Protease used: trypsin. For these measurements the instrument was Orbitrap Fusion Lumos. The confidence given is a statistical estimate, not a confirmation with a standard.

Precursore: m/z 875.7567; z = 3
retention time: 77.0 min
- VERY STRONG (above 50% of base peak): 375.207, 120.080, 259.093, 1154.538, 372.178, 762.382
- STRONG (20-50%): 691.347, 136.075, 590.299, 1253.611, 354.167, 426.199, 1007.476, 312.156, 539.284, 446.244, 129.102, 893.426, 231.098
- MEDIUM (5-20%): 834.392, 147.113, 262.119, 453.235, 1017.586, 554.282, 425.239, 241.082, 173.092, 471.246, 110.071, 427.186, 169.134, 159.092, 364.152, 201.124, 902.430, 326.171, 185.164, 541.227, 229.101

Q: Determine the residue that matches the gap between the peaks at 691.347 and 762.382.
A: Here the gap is 71.035, a match for alanine (A) with its residue mass of 71.037.

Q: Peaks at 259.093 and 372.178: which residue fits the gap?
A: Gap 113.085: leucine or isoleucine (L/I), residue mass 113.084.

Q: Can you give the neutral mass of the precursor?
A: Subtract 1.00728 from the m/z and multiply the result by 3: 2624.248 Da.

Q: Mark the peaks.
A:
* 147.113 = y1 +K
* 375.207 = y3 +PM
* 446.244 = y4 +A
* 590.299 = y6 +GS
* 691.347 = y7 +T
* 762.382 = y8 +A
* 893.426 = y9 +M
* 1007.476 = y10 +N
* 1154.538 = y11 +F
* 1253.611 = y12 +V
* 259.093 = b2 +EE
* 372.178 = b3 +L
* 471.246 = b4 +V
* 834.392 = b7 +TFD
* 129.102 = y1-18
* 241.082 = b2-18
* 354.167 = b3-18
* 453.235 = b4-18
* 554.282 = b5-18
* 231.098 = a2
* 173.092 = internal-AT
* 201.124 = internal-VT
* 229.101 = internal-PM
* 262.119 = internal-FN
* 312.156 = internal-DPV
* 364.152 = internal-TFD
* 426.199 = internal-PVDN
* 427.186 = internal-DPVD
* 539.284 = internal-PVDNI
* 120.080 = F immonium

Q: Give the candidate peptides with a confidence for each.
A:
1) EELVTFDPVDNIVFNMATGSAPMK [secure, 99%]

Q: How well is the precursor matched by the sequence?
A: The calculated m/z is 875.7574, so the error is -0.7 ppm.

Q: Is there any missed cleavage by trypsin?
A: Count: 0.

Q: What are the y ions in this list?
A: y1, y3, y4, y6, y7, y8, y9, y10, y11 and y12.